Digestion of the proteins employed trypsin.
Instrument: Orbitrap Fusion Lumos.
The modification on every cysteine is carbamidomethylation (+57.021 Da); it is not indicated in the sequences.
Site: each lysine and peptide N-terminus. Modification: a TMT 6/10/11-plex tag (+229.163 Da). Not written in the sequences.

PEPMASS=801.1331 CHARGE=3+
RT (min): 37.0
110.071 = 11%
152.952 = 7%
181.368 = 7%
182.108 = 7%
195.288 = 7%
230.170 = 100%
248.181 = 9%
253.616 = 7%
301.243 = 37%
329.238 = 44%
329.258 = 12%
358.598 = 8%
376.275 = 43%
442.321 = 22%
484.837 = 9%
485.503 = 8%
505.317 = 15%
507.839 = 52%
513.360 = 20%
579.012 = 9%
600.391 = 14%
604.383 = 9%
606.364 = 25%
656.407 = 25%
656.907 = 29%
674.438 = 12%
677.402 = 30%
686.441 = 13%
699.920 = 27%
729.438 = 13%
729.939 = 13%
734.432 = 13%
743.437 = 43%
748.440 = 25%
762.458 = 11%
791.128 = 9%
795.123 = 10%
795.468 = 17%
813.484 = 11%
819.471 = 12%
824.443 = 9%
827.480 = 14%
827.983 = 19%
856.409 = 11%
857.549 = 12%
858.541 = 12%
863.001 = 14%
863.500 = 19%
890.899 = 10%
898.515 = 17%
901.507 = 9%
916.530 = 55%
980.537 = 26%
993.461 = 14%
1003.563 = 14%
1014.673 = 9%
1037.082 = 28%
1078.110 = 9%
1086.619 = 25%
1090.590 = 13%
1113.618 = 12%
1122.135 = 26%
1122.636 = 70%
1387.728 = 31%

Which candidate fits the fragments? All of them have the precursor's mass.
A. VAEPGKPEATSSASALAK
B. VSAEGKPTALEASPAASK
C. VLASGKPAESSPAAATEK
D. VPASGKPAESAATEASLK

The answer is C, VLASGKPAESSPAAATEK. Ion matches (b and y): 3 for A, 3 for B, 25 for C and 3 for D.

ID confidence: 99%
Peak assignments: 230.17: intact tag | 301.24: a1 | 329.24: b1 | 376.28: y1 | 442.32: b2 | 505.32: y2 | 507.84: b6^2 | 513.36: b3 | 600.39: b4 | 606.36: y3 | 656.41: b9^2 | 656.91: b9^2 13C | 677.40: y4 | 699.92: b10^2 | 734.43: b11-18^2 | 743.44: b11^2 | 748.44: y5 | 795.12: p-18^3 | 819.47: y6 | 827.48: b13^2 | 827.98: b13^2 13C | 863.00: b14^2 | 863.50: b14^2 13C | 898.52: b15^2 | 901.51: y14^2 | 916.53: y7 | 980.54: y16^2 | 1003.56: y8 | 1014.67: b6 | 1037.08: y17^2 | 1090.59: y9 | 1387.73: y12